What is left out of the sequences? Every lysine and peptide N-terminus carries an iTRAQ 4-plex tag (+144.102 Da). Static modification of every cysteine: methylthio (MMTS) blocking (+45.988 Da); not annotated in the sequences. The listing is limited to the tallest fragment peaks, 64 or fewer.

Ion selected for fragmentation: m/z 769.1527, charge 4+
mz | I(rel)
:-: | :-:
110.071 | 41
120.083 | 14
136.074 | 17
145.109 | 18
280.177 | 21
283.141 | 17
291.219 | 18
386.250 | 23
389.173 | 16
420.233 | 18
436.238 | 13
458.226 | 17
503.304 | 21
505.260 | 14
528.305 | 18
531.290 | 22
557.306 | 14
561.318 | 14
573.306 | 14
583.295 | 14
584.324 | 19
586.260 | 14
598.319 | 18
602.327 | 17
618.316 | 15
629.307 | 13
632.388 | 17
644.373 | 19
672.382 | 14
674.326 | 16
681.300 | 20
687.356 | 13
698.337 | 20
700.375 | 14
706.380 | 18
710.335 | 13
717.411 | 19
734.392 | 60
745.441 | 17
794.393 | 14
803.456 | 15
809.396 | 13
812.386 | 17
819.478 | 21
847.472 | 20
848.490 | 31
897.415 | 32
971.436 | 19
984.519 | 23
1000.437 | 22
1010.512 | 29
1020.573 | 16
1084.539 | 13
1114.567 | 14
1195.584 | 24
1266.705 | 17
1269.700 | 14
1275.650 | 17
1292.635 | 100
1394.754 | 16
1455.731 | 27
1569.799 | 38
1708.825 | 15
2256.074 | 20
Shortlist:
* LQFSNIHAGTGANNVIPGQLQADFNFR 99%
Mods: only the fixed ones | Formula: C134[13C]3H209N40[15N]O40 | Precursor error: +5.4 ppm | Backbone bonds with an ion: 13 of 26 | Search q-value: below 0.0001 | Source protein: Succinyl-diaminopimelate desuccinylase (dapE, B5ES53) | Protein positions: 233-259
Assigned peaks: 110.071 (immonium H) | 120.083 (immonium F) | 145.109 (intact tag) | 283.141 (int(PGQ)) | 386.250 (b2) | 436.238 (y3) | 583.295 (y4) | 598.319 (b10-H2O++) | 681.300 (y5-NH3) | 698.337 (y5) | 734.392 (b5) | 819.478 (a6) | 847.472 (b6) | 897.415 (y7) | 984.519 (b7) | 1010.512 (y8) | 1195.584 (y10) | 1292.635 (y11) | 1455.731 (b13) | 1569.799 (b14)

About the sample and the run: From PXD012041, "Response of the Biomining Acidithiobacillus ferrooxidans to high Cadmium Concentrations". Source organism: Acidithiobacillus ferrooxidans ATCC 53993. Conditions of this sample: strain: ATCC 53993; material: cells; itraq mix: control (114), adapted to 100 mM CdSO4 (115), 60 min shock in 75 mM CdSO4 (116). Proteolysis: trypsin. The measurements were made on TripleTOF 5600.